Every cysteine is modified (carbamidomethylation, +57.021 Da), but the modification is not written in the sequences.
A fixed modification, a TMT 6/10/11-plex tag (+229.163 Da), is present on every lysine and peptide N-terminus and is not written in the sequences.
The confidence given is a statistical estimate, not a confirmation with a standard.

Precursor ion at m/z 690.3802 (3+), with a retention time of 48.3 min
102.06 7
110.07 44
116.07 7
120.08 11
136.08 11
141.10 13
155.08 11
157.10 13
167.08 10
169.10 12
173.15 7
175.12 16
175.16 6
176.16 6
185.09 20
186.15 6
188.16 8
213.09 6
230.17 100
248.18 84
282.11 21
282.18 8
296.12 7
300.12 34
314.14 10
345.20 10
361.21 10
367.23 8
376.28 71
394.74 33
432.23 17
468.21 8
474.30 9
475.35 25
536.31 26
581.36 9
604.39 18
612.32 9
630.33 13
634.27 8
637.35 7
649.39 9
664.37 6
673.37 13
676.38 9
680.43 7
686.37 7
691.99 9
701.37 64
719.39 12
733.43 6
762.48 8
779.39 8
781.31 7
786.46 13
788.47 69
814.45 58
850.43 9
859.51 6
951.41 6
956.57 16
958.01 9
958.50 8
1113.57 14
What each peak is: {"immonium E": 102.06, "internal-PA-CO": 141.10, "internal-SP-CO": 157.10, "internal-SP-H2O": 167.08, "internal-PA": 169.10, "internal-SP": 185.09, "internal-DP": 213.09, "intact tag": 230.17, "internal-PSD-H2O": 282.11, "internal-ALP": 282.18, "internal-PSE-H2O": 296.12, "internal-PSD": 300.12, "internal-PSE": 314.14, "b1": 345.20, "y1": 376.28, "y5++": 394.74, "b2": 432.23, "internal-PSDPA": 468.21, "y2": 475.35, "y3": 604.39, "b4-H2O": 612.32, "b4": 630.33, "a5": 673.37, "b5": 701.37, "y5": 788.47, "b6": 814.45, "y6": 859.51, "y7": 956.57, "b9": 1113.57}
Shortlist:
- DSPTALPSDPAPSEVK | almost certain, 99%
Elemental formula: C85[13C]8H151N19[15N]2O31 | Calculated mass: 2068.1094 Da | Error: +4.5 ppm | Explained intensity: 62% | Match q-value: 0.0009 | Protein match: Coiled-coil domain containing 9 (CCDC9, A0A669AZC1) | Species: Oreochromis niloticus | Observed mass: 2068.119 Da | Order not shown by the fragments: P3-T4, P7-D9, P12-S13
Probable co-eluting peptide: ECDM[Oxidation]LGPGLADQCK (3+, m/z 690.00): y2 536.31, b3 634.27, y3 664.37, y4 779.39, b4 781.31, y5 850.43, b6 951.41

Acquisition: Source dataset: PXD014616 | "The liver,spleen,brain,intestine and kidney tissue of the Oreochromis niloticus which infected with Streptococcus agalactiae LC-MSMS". Material from Oreochromis niloticus niloticus was analysed. Experimental condition: fraction: 5. The proteins had been digested by trypsin. MS instrument: Q Exactive | fragmentation: HCD.